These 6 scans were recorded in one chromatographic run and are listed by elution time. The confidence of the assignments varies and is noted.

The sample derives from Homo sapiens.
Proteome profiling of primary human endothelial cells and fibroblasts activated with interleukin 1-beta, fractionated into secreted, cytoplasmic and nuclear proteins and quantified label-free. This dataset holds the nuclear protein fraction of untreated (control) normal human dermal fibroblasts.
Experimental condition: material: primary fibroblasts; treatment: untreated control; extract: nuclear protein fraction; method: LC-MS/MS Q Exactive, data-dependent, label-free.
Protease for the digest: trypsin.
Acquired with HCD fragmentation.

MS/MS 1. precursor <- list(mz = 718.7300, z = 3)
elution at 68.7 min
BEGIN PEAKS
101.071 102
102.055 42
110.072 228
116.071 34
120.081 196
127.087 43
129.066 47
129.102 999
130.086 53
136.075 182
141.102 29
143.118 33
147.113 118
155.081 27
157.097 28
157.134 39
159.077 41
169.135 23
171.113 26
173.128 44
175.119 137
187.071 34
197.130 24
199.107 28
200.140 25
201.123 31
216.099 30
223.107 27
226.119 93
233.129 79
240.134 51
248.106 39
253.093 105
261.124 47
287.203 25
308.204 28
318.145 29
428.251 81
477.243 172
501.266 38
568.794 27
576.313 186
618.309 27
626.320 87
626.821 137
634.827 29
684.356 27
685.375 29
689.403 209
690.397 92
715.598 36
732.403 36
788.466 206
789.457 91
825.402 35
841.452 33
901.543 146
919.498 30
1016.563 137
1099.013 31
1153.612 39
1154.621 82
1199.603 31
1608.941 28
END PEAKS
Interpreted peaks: {"175.119": "y1 +R", "477.243": "y5", "576.313": "y6 +V", "689.403": "y7 +L", "788.466": "y8 +V", "901.543": "y9 +I", "1016.563": "y10 +D", "1153.612": "y11 +H", "187.071": "b2 +DA", "501.266": "b9++", "618.309": "b11-H2O++", "159.077": "a2", "110.072": "immonium H"}
Candidate sequences:
  DAKMDKAKIHDIVLVGGSTR	90%
Calculated monoisotopic mass: 2153.1627 Da
Stretches of unproven order: D1-A2, K3-I9, G16-T19

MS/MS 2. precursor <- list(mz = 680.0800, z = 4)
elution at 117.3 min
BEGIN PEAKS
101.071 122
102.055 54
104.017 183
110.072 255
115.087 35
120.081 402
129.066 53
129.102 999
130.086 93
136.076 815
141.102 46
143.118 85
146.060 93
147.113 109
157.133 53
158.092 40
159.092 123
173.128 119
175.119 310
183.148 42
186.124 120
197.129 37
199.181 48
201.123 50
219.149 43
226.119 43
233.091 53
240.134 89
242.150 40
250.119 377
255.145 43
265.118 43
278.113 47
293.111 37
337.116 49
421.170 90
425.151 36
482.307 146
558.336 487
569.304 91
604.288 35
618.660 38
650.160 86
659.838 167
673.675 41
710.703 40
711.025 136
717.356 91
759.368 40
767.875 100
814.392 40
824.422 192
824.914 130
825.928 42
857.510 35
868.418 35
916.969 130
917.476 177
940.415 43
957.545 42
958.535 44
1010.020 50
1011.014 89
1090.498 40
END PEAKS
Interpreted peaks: {"175.119": "y1 +R", "558.336": "y5", "659.838": "y11++", "717.356": "y12++ +D", "767.875": "y13++ +T", "824.422": "y14++ +L", "916.969": "y16++ +GK", "1010.020": "y17++ +W", "673.675": "y17+++", "759.368": "y19+++ +EQ", "278.113": "b2 +NY", "158.092": "y1-NH3", "250.119": "a2", "421.170": "int. YEQ", "101.071": "immonium Q", "102.055": "immonium E", "136.076": "immonium Y", "159.092": "immonium W", "917.476": "y16++ isotope"}
Candidate sequences:
  NYYEQWGKLTDC[Carbamidomethyl]VVMRDPASKR with an M+1 precursor	90%
Calculated monoisotopic mass: 2715.2897 Da
Stretches of unproven order: N1-Y2, E4-Q5, G7-K8, C12-D17, P18-K21

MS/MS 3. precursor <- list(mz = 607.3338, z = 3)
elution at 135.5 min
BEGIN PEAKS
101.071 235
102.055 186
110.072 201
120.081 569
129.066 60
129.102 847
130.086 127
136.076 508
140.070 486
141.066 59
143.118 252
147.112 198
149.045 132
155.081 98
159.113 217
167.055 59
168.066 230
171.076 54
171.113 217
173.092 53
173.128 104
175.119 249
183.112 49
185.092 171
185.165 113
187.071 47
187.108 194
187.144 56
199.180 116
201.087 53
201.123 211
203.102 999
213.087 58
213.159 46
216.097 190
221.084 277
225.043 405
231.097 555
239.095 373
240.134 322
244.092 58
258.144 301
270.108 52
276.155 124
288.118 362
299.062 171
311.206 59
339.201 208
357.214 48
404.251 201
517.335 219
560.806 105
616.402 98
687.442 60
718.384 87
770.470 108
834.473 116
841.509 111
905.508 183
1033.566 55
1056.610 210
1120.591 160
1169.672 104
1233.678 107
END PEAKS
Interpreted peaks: {"147.112": "y1 +K", "276.155": "y2 +E", "404.251": "y3 +K", "517.335": "y4 +I", "616.402": "y5 +V", "687.442": "y6 +A", "834.473": "y7 +M[Oxidation]", "905.508": "y8 +A", "1033.566": "y9 +Q", "1120.591": "y10 +S", "560.806": "y10++", "1233.678": "y11 +L", "231.097": "b2 +TE", "288.118": "b3 +G", "129.102": "y1-H2O", "130.086": "y1-NH3", "258.144": "y2-H2O", "770.470": "y7-CH4SO", "841.509": "y8-CH4SO", "213.087": "b2-H2O", "270.108": "b3-H2O", "203.102": "a2", "357.214": "int. GLSV", "101.071": "immonium Q", "102.055": "immonium E"}
Candidate sequences:
  TEGLSVLSQAM[Oxidation]AVIKEK	99%
Calculated monoisotopic mass: 1818.9761 Da
Stretches of unproven order: T1-E2, L4-V6

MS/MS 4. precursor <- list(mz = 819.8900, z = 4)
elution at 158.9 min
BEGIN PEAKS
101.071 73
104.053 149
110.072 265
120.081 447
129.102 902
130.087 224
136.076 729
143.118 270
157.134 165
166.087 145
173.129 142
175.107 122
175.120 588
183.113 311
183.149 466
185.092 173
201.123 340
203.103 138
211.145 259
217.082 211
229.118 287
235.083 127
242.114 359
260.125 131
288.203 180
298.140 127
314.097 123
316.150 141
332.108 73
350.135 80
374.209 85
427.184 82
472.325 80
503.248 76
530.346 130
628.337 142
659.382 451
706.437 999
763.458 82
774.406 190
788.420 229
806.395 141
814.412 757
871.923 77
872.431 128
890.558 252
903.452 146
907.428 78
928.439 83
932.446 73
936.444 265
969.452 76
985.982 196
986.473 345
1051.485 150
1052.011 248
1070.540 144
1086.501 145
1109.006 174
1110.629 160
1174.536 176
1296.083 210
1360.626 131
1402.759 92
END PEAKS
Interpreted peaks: {"175.120": "y1 +R", "530.346": "y4 +INK", "659.382": "y5 +E", "774.406": "y6 +D", "903.452": "y7 +E", "814.412": "y12++", "871.923": "y13++ +D", "936.444": "y14++ +E", "985.982": "y15++ +V", "1051.485": "y16++ +M", "1109.006": "y17++ +D", "229.118": "b2 +LD", "316.150": "b3 +S", "1174.536": "b10", "298.140": "b3-H2O", "427.184": "b4-H2O", "201.123": "a2", "314.097": "int. DSE-H2O", "332.108": "int. DSE", "101.071": "immonium Q", "104.053": "immonium M", "136.076": "immonium Y", "872.431": "y13++ isotope"}
Candidate sequences:
  LDSELKNMQDMVEDYRNKYEDEINKR with an M+1 precursor	90%
Calculated monoisotopic mass: 3274.5234 Da
Stretches of unproven order: L1-D2, E4-Q9, Y15-Y19, I23-K25

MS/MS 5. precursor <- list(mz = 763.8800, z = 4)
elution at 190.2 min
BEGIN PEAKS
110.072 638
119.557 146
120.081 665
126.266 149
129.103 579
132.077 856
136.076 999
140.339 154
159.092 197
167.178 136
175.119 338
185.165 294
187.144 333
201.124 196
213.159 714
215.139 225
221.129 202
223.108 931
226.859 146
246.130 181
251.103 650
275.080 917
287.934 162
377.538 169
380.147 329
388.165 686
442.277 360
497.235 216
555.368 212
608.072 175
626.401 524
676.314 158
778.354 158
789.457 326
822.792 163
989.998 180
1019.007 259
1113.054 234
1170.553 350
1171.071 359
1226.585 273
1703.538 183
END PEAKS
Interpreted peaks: {"175.119": "y1 +R", "442.277": "y4 +PLG", "555.368": "y5 +L", "626.401": "y6 +A", "789.457": "y7 +Y", "1019.007": "y16++", "1113.054": "y18++ +ST", "1170.553": "y19++ +D", "275.080": "b2 +NC[Carbamidomethyl]", "388.165": "b3 +I", "380.147": "int. YES", "110.072": "immonium H", "136.076": "immonium Y", "159.092": "immonium W"}
Candidate sequences:
  NC[Carbamidomethyl]IVLIDSTPYRQ[Deamidated]WYESHYALPLGR	90%
Calculated monoisotopic mass: 3051.4913 Da
Stretches of unproven order: N1-C2, V4-I6, S8-T9, P10-H18, P22-G24

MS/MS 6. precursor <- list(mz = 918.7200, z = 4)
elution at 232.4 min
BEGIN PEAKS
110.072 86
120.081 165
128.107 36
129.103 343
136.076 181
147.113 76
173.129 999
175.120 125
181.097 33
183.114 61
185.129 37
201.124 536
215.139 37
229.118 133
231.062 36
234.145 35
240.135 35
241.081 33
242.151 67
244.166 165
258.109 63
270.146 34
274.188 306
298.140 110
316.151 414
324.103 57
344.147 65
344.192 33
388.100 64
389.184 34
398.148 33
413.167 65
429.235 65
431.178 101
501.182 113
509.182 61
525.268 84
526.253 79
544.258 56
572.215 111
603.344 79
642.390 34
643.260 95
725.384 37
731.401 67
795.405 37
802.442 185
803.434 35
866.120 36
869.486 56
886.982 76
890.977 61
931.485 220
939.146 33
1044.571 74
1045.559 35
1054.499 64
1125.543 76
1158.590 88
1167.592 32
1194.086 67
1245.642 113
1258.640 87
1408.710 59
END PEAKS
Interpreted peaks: {"147.113": "y1 +K", "234.145": "y2 +S", "525.268": "y4 +YQ", "725.384": "y6 +SL", "1054.499": "y9 +EAE", "1125.543": "y10 +A", "890.977": "y16++", "1194.086": "y21++", "201.124": "b2 +SL", "316.151": "b3 +D", "429.235": "b4 +L", "544.258": "b5 +D", "129.103": "y1-H2O", "344.192": "y3-H2O", "183.114": "b2-H2O", "298.140": "b3-H2O", "526.253": "b5-H2O", "173.129": "a2", "185.129": "int. IA", "229.118": "int. LD", "344.147": "int. DLD", "431.178": "int. DLDS", "136.076": "immonium Y"}
Candidate sequences:
  SLDLDSIIAEVKAQYEDIAQKSKAEAESLYQSK with an M+1 precursor	60%
  SLDLDSIIAEVKAQ[Deamidated]YEDIAQKSKAEAESLYQSK	25%
The extra dalton could be deamidation or an isotope peak.